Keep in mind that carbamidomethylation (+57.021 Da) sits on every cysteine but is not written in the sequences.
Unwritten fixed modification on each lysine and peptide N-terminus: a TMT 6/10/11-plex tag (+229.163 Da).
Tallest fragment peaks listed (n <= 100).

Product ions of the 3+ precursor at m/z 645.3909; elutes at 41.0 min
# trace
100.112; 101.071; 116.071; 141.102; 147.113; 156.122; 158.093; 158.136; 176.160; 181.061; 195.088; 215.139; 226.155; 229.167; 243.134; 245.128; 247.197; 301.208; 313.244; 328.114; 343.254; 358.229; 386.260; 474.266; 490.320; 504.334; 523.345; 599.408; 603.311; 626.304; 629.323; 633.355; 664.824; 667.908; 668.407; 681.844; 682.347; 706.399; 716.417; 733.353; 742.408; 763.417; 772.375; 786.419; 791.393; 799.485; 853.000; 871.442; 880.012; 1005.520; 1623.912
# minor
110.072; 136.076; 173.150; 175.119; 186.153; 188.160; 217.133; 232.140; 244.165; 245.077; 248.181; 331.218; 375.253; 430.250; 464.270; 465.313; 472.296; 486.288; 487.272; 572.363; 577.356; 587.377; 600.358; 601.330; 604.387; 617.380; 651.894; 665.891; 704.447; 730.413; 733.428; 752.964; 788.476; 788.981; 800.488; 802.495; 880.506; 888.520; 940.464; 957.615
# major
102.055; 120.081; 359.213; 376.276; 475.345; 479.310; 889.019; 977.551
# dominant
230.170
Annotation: y1+ +K (376.276), y2+ +V (475.345), y3+ +Q(deam) (604.387), y4+ +E (733.428), y5+ +F (880.506), y6+ +P (977.551), y7++ +K (667.908), y9++ +GL (752.964), y10++ +A (788.476), b1+ +E (359.213), b2+ +A (430.250), b3+ +G (487.272), b4+ +L (600.358), b5+ +K (957.615), b5++ (479.310), b8++ +PFE (665.891), b9++ +Q(deam) (730.413), a1+ (331.218), a4+ (572.363), internal-AGLK (599.408), imm. E (102.055), imm. F (120.081), intact tag (230.170), y7++ M+1 (668.407), y10++ M+1 (788.981)
Peptide: EAGLKPFEQ(deam)VK, probability 0.99
Modifications: deamidation on Q9
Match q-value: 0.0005
Source protein: Long-chain-fatty-acid--CoA ligase 1 (Acsl1, P41216)
Protein positions: 645-655
Protein's organism: Mus musculus
Measured neutral mass: 1933.151 Da
Order not shown by the fragments: none

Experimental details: Biological source: Mus musculus. Experimental condition: strain: C57BL/6 background; material: tibialis anterior muscle; health: mixed: healthy and Duchenne muscular dystrophy models; multiplexed genotypes: wild type, mdx, mdx52 (3 mice each); fraction: IEF fraction 68. The peptides come from proteins digested with trypsin. Mass spectrometer: Q Exactive. Fragmentation method: HCD.